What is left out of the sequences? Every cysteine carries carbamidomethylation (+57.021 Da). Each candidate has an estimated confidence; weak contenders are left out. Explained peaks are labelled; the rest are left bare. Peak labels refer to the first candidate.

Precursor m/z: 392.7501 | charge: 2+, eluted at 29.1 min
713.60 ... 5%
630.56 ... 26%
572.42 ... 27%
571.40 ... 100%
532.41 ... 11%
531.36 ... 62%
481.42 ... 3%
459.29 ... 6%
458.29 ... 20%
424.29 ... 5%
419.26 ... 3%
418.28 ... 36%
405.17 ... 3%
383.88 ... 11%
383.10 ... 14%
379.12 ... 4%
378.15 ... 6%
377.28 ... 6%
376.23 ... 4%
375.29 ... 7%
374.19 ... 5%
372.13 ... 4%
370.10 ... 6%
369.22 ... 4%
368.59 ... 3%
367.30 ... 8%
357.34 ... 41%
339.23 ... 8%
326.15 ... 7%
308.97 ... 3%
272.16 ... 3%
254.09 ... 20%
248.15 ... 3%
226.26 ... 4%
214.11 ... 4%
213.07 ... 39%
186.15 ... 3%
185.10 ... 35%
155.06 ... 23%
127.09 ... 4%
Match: no confident match
Neutral mass: 783.486 Da

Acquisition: Species sampled: Bacillus subtilis subsp. subtilis str. 168. Protein cleavage by trypsin. Fragmentation type: CID. Expect fragment mass errors of up to 0.5 m/z.